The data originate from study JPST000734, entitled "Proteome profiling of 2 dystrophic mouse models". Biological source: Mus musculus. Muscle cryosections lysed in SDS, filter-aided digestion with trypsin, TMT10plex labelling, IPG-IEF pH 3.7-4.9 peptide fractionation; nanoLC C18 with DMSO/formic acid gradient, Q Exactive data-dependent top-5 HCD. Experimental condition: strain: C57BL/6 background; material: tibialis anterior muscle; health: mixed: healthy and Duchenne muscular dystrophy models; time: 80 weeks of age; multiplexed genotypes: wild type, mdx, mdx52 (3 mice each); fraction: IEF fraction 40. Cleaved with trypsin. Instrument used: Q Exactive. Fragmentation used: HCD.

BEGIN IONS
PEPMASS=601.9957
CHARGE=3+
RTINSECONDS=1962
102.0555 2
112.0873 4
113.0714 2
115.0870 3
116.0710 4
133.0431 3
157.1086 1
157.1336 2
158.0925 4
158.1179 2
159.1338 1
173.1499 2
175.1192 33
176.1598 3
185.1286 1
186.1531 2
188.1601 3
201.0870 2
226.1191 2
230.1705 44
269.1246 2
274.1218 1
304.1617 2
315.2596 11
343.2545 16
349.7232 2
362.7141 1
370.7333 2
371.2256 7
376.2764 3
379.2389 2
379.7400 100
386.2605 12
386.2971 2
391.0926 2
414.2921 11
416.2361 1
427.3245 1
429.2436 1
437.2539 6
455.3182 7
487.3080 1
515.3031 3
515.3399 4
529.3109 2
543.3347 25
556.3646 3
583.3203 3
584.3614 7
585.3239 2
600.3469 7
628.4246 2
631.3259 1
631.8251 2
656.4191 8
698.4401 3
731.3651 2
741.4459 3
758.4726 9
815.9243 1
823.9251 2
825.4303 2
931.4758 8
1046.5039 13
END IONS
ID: [TMT6plex]-IAELC[Carbamidomethyl]DDPK[TMT6plex]ER (firm)
Error: +2.8 ppm
Bonds covered: 8 of 10
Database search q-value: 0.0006
Species: Mus musculus
Neutral mass: 1802.965 Da
Residues whose order the peaks leave open: C5-D6, P8-K9
Fragment annotation: 102.0555 imm(E), 112.0873 imm(R-NH3), 133.0431 imm(C(cam)), 157.1086 y1-H2O, 158.0925 y1-NH3, 175.1192 y1, 201.0870 internal AE, 230.1705 cleaved tag, 274.1218 internal LC[Carbamidomethyl], 304.1617 y2, 315.2596 a1, 343.2545 b1, 370.7333 y4-H2O²⁺, 371.2256 y4-NH3²⁺, 379.7400 y4²⁺, 386.2971 a2, 391.0926 internal C[Carbamidomethyl]DD, 414.2921 b2, 427.3245 internal PK[TMT6plex]-CO, 437.2539 y5²⁺, 455.3182 internal PK[TMT6plex], 487.3080 internal K[TMT6plex]E, 515.3399 a3, 543.3347 b3, 584.3614 internal PK[TMT6plex]E, 628.4246 a4, 631.3259 y8²⁺, 631.8251 y8²⁺ iso1, 656.4191 b4, 731.3651 y10²⁺, 741.4459 y4-NH3, 758.4726 y4, 931.4758 b6, 1046.5039 b7